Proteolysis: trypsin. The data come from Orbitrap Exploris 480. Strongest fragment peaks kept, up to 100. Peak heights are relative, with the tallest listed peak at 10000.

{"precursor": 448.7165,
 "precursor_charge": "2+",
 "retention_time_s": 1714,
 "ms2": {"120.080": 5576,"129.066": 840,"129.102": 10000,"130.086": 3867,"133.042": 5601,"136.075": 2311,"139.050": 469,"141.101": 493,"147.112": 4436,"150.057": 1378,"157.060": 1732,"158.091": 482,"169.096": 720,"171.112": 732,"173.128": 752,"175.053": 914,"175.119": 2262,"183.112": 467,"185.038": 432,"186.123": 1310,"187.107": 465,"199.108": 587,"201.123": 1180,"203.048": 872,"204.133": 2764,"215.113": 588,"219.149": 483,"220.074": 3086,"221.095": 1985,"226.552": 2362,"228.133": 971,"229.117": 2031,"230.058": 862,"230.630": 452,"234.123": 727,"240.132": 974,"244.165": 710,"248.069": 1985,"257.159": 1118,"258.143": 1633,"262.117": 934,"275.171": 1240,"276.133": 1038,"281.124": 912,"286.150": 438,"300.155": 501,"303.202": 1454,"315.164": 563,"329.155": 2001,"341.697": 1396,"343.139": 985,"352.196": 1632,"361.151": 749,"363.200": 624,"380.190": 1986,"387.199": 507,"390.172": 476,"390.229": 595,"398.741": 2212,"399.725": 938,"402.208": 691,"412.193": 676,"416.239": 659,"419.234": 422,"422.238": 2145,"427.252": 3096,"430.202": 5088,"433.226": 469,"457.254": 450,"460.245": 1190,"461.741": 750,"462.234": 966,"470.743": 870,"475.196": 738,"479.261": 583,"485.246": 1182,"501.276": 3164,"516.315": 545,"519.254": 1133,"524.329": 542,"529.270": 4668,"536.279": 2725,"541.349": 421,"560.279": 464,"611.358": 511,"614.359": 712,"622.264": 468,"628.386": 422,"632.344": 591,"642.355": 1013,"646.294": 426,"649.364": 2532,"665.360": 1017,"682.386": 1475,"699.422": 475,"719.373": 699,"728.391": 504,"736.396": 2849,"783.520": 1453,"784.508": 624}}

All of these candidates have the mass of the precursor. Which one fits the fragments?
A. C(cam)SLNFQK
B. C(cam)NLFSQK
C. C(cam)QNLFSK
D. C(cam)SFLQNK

The answer is C(cam)SLNFQK, option A.

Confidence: 99%
Fragment matches: Imm-F at 120.08, y1-H2O+ at 129.10, y1-NH3+ at 130.09, a1+ at 133.04, y1+ at 147.11, a2+ at 220.07, b2-H2O+ at 230.06, b2+ at 248.07, y2-H2O+ at 257.16, y2-NH3+ at 258.14, y2+ at 275.17, int SLN at 315.16, b3-H2O+ at 343.14, b3+ at 361.15, y3+ at 422.24, int SLNF at 462.23, b4+ at 475.20, y4-NH3+ at 519.25, y4+ at 536.28, b5+ at 622.26, y5-NH3+ at 632.34, y5+ at 649.36, y6-NH3+ at 719.37, y6+ at 736.40